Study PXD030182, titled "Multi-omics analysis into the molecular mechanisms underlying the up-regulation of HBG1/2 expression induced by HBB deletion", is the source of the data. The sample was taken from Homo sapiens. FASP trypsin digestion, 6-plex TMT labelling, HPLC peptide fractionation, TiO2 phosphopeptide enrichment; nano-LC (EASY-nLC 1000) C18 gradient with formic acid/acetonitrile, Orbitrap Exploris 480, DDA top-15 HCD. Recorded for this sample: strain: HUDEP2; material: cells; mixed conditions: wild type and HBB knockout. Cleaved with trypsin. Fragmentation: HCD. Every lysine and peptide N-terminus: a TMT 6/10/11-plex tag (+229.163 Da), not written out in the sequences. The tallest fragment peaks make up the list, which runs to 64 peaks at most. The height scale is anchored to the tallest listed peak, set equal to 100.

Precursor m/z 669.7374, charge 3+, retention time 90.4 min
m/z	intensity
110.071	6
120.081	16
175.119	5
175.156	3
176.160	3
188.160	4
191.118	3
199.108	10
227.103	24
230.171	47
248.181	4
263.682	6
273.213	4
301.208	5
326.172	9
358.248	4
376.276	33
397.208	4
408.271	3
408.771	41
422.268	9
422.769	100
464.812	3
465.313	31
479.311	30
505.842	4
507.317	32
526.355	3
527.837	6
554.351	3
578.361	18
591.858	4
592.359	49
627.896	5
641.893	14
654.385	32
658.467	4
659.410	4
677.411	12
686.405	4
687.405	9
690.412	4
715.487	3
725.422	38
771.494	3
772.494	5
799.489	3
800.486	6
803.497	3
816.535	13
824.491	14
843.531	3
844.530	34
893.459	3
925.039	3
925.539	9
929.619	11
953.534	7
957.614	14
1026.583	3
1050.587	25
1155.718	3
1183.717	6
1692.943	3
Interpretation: AKGEIPEVAFMK
P(correct): 0.99
Lower-ranked matches: none in contention
Mods: only the fixed ones; Elemental formula: C84[13C]12H158N17[15N]3O23S; Calculated monoisotopic mass: 2006.1843 Da; Mass error: +3.0 ppm; Matched intensity: 73%; Backbone bonds with an ion: 11 of 11; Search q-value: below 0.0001; Protein's organism: Homo sapiens
Peak annotations:
mz,ion
422.769,b4++
592.359,b7++
230.171,cleaved tag
725.422,y4
844.530,b4
376.276,y1
507.317,y2
654.385,y3
479.311,b5++
1050.587,y7
227.103,PE internal
120.081,Imm-F
957.614,b5
641.893,b8++
824.491,y5
816.535,a4
677.411,b9++
929.619,a5
199.108,PE-CO internal
326.172,PEV internal
953.534,y6
527.837,b6++
1183.717,b7
301.208,b1
397.208,GEIP internal
358.248,b3++
658.467,b2
273.213,a1
715.487,b3
1155.718,a7